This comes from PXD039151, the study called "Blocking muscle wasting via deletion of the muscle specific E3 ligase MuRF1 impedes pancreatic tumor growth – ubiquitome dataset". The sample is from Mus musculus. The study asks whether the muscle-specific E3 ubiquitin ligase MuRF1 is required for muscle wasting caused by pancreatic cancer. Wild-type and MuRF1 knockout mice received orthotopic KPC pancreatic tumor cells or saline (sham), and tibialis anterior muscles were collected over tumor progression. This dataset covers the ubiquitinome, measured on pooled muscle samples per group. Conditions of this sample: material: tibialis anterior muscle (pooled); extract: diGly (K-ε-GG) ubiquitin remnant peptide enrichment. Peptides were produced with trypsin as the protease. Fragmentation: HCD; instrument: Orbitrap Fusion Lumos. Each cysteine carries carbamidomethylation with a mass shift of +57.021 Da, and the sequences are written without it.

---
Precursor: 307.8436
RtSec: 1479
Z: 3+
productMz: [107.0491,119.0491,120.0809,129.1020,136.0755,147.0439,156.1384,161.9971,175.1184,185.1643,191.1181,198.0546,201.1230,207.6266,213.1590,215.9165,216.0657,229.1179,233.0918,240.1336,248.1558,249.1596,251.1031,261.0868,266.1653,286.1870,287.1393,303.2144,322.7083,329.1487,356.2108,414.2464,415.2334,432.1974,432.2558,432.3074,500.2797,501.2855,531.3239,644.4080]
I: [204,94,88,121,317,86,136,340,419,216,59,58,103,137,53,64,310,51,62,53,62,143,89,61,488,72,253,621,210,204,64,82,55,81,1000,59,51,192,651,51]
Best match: NYIVEKR (0.99)
Modifications: none
Backbone bonds with an ion: 5 of 6
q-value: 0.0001
Neutral mass: 920.509 Da
Residues whose order the peaks leave open: N1-Y2
Peak labels: 136.0755 (Imm-Y), 175.1184 (y1), 185.1643 (internal-IV-CO), 201.1230 (internal-VE-CO), 207.6266 (y3-H2O++), 213.1590 (internal-IV), 229.1179 (internal-VE), 261.0868 (b2-NH3), 266.1653 (y4++), 286.1870 (y2-NH3), 303.2144 (y2), 322.7083 (y5++), 414.2464 (y3-H2O), 415.2334 (y3-NH3), 432.2558 (y3), 531.3239 (y4), 644.4080 (y5)